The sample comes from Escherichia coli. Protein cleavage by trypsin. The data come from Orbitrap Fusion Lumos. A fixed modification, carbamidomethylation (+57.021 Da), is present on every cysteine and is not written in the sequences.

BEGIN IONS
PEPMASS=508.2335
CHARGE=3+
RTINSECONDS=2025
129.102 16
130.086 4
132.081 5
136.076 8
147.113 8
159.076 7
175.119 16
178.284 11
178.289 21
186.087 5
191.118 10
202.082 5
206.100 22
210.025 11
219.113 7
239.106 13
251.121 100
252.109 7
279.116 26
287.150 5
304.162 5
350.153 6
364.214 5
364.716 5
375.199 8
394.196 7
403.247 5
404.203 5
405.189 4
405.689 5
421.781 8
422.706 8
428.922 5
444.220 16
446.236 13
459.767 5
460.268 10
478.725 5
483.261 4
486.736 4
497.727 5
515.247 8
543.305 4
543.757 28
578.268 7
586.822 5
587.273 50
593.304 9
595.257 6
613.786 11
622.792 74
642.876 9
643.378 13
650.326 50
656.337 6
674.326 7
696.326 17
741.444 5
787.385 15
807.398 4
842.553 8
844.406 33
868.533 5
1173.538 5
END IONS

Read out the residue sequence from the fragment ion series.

The neutral mass of the precursor (m/z 508.2335, 3+) is 1521.679 Da.

The y series goes from the C-terminus, and its starting value is water plus a proton (19.018):
y1 175.119: +156.101 = R
y2 304.162: +129.043 = E
y3 375.199: +71.037 = A
y4 446.236: +71.037 = A
y5 593.304: +147.068 = F
y6 650.326: +57.022 = G
y7 787.385: +137.059 = H
y8 844.406: +57.021 = G
y ion 1173.538: +329.132 = a stretch that the mass alone does not identify
Remainder from the last y ion to MH+: 349.15 = possibly W + Y (order not shown)

b ladder from the N-terminus, baseline proton = 1.007:
b2 279.116: +278.109 = possibly D + Y, or F + M (order not shown)
b3 350.153: +71.037 = A

The steps fix [278.109 Da]A[329.132 Da]GHGFAAER, where a mass stands for residues that they leave open.

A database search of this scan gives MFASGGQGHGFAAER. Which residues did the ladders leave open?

278.109 = MF (calculated 278.109)
329.132 = SGGQ (calculated 329.134)
Peptide mass: 1521.678 Da (calculated).

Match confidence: almost certain, 99%
Peak identities:
* 159.076 = int(AS)
* 175.119 = y_1
* 186.087 = int(GQ)
* 191.118 = int(FA-CO)
* 202.082 = int(SGG)
* 219.113 = int(FA)
* 251.121 = a_2
* 252.109 = int(GHG)
* 279.116 = b_2
* 304.162 = y_2
* 350.153 = b_3
* 375.199 = y_3
* 394.196 = y_7 2+
* 422.706 = y_8 2+
* 446.236 = y_4
* 486.736 = y_9 2+
* 515.247 = y_10 2+
* 543.757 = y_11 2+
* 578.268 = y_12-H2O 2+
* 587.273 = y_12 2+
* 593.304 = y_5
* 613.786 = y_13-H2O 2+
* 622.792 = y_13 2+
* 650.326 = y_6
* 696.326 = y_14 2+
* 787.385 = y_7
* 844.406 = y_8
* 1173.538 = y_12